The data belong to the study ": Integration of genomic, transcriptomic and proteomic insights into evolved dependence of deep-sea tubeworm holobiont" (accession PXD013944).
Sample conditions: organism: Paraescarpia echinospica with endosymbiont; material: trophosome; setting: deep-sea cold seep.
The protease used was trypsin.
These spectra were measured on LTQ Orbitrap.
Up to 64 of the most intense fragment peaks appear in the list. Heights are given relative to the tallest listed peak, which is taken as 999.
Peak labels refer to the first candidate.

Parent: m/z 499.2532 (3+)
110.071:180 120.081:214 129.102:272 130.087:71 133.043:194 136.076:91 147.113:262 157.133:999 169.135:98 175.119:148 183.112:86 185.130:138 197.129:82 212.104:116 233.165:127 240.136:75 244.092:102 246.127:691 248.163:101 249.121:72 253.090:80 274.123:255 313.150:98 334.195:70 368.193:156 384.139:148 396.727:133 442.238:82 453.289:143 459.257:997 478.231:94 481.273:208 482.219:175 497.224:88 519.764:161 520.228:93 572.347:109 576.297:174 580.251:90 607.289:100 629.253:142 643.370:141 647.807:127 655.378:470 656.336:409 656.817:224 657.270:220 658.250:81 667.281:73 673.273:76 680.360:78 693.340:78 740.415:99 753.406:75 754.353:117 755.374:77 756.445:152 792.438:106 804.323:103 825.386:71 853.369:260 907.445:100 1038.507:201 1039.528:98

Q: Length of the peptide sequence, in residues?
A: Number of residues: 13.

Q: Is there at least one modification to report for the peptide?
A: Yes. Modification list: carbamidomethylation on C3.

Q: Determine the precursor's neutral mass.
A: (m/z − 1.00728) × 3 = 1494.738 Da.

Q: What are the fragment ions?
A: [(147.113, "y1 +K"), (248.163, "y2 +T"), (459.257, "y4 +PN"), (655.378, "y6 +PV"), (792.438, "y7 +H"), (396.727, "y7^2"), (907.445, "y8 +D"), (1038.507, "y9 +M"), (519.764, "y9^2"), (576.297, "y10^2 +I"), (185.130, "b2 +AI"), (129.102, "y1-H2O"), (130.087, "y1-NH3"), (442.238, "y4-NH3"), (647.807, "y11-NH3^2"), (157.133, "a2"), (313.150, "PNT internal"), (110.071, "H immonium"), (133.043, "C(cam) immonium")]

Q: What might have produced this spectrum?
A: AIC[Carbamidomethyl]IMDHPVPNTK
P(correct): 99%
Close rivals: none

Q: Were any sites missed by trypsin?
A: No site was missed.